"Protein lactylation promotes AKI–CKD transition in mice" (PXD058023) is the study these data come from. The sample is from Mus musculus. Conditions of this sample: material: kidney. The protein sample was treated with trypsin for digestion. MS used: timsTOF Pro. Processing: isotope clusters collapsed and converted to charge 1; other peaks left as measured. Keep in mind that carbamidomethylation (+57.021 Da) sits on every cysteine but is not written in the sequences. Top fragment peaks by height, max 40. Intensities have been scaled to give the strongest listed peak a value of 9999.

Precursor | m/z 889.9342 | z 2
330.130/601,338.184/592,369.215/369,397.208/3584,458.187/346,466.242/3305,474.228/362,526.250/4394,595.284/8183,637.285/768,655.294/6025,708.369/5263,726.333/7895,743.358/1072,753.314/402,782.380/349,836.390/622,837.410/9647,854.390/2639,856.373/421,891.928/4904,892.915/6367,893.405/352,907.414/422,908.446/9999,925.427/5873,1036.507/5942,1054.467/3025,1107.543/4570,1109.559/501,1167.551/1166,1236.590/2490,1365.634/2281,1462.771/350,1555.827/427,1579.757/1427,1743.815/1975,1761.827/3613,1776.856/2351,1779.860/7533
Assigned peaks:
ion	m/z
y2 +YR	338.184
y3 +Q	466.242
y4 +E	595.284
y5 +I	708.369
y6 +E	837.410
y7 +A	908.446
y8 +Q	1036.507
y9 +A	1107.543
y10 +E	1236.590
y11 +E	1365.634
y12 +K(hib)	1579.757
b6	743.358
b3-NH3	397.208
b4-NH3	526.250
b5-NH3	655.294
b6-NH3	726.333
b7-NH3	854.390
b8-NH3	925.427
b9-NH3	1054.467
b10-NH3	1167.551
internal-EEA	330.130
internal-EEAQ	458.187
Call: QAK(hib)EEAQAEIEQYR, 0.90
Monoisotopic mass: 1777.8483 Da
Precursor error: +3.1 ppm
Intensity explained: 74%
Bond coverage: 11 of 13
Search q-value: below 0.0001
Species: Mus musculus
Order not shown by the fragments: Q1-A2, Y13-R14